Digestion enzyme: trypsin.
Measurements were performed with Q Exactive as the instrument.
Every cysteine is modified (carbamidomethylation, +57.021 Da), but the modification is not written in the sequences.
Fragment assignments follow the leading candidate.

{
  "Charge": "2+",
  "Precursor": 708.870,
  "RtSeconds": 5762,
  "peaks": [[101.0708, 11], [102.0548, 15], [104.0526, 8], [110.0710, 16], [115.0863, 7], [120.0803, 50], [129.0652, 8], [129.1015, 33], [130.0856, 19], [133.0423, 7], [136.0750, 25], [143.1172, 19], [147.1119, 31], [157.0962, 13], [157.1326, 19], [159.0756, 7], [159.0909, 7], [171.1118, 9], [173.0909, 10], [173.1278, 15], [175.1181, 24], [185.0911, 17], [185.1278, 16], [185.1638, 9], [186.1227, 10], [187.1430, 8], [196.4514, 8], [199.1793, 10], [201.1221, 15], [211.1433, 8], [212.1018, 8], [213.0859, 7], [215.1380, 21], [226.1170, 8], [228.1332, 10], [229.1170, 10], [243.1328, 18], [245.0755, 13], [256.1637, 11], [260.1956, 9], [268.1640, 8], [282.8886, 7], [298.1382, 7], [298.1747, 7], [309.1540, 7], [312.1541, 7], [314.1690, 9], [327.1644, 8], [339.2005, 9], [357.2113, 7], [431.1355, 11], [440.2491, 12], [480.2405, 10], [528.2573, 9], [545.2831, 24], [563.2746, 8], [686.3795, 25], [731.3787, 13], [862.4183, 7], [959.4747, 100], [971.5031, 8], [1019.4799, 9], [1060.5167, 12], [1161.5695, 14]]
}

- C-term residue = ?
  Arginine, written R.

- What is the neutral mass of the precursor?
  1415.725 Da, from (m/z − 1.00728) × 2.

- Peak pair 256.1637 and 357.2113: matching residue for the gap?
  The match is threonine (T): gap 101.0476, residue mass 101.0477.

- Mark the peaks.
  175.12 y1 +R; 545.28 y4 +PCL; 731.38 y6 +SV; 862.42 y7 +M; 959.47 y8 +P; 480.24 y8++; 1060.52 y9 +T; 1161.57 y10 +T; 256.16 b3 +AAL; 357.21 b4 +T; 528.26 y4-NH3; 339.20 b4-H2O; 440.25 b5-H2O; 115.09 a2; 104.05 imm. M; 133.04 imm. C(cam)

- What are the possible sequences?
  AALTTPMSVPCLR
How sure: almost certain

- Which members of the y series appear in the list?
  y1, y4, y6, y7, y8, y9 and y10.

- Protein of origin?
  Nucleoporin NUP188 (NUP188, A0A671W7S5), residues 1145 to 1157.

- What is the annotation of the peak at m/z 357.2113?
  m/z 357.2113, ion b4, the first 4 residues (AALT), charge 1+.